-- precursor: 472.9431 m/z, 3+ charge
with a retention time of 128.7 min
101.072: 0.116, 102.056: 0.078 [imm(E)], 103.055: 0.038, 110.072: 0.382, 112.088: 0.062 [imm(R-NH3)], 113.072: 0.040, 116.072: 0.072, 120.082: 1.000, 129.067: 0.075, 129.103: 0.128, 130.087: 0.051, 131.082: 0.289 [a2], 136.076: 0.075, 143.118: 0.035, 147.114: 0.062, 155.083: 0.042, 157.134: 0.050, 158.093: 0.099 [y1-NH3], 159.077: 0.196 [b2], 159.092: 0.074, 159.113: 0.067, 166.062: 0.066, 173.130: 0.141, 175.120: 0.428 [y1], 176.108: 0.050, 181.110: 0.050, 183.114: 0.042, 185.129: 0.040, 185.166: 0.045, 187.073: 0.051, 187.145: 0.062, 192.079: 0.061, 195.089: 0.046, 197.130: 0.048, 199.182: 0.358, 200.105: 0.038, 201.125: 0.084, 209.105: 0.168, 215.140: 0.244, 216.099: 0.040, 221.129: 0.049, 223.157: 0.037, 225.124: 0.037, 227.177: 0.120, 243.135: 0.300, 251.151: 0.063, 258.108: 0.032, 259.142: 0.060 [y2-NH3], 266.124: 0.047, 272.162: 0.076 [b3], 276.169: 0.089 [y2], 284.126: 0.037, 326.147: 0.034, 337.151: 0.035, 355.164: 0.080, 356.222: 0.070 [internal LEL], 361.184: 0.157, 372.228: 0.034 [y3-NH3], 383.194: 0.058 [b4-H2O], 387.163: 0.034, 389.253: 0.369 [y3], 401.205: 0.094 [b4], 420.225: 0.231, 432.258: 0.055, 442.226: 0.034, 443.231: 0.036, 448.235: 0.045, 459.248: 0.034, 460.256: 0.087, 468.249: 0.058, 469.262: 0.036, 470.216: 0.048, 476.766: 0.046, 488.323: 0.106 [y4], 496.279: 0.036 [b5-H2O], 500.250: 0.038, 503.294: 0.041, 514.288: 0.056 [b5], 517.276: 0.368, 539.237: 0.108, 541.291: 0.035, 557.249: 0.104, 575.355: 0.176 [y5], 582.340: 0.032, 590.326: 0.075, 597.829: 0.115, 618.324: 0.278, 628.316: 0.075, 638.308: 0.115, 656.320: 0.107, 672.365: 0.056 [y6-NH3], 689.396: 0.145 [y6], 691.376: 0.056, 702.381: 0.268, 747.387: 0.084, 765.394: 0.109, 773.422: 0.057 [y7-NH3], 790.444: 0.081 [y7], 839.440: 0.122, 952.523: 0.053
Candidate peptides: {"SALELLTNSVLTR": "99%"}
Mods: none
Chemical formula: C61H109N17O21
Precursor error: +6.4 ppm
Share of listed intensity explained: 26%
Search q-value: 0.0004
Source protein: Trans-hexaprenyltranstransferase (CAALFM_CR00570WA, A0A1D8PRR4)
Organism: Candida albicans
Residues whose order the peaks leave open: S1-A2

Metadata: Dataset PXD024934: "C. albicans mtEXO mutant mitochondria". The specimen is from Candida albicans. Digestion enzyme: trypsin. The instrument was LTQ Orbitrap Elite, and the fragmentation method was HCD.